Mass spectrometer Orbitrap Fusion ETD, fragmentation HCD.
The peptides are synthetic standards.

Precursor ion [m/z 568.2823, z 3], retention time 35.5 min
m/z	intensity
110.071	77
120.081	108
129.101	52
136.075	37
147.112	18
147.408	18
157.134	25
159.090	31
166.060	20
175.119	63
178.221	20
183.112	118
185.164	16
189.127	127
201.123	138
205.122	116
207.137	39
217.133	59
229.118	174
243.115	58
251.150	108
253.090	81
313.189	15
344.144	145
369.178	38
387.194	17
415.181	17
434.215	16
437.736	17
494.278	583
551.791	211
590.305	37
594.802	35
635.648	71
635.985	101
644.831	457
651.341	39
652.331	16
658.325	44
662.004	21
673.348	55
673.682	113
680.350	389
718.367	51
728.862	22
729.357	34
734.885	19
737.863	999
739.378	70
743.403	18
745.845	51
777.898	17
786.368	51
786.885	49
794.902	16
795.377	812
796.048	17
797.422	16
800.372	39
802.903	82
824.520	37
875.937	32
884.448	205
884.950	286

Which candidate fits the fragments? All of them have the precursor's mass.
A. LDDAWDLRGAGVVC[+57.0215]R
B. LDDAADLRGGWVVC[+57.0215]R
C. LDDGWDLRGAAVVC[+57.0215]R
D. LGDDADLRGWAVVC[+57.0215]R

Selected: A, LDDAWDLRGAGVVC[+57.0215]R. Compare the matched b and y ions: 14 for A, 10 for B, 7 for C and 3 for D.

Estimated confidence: 0.99
Ions assigned: Imm-W at 159.090, y1+ at 175.119, a2+ at 201.123, b2+ at 229.118, b3+ at 344.144, b4+ at 415.181, y3+ at 434.215, y8++ at 437.736, y9++ at 494.278, y10++ at 551.791, y5+ at 590.305, y11++ at 644.831, y12++ at 680.350, y7+ at 718.367, y13-H2O++ at 728.862, y13-H2O++ 13C at 729.357, y13++ at 737.863, y14-H2O++ at 786.368, y14++ at 795.377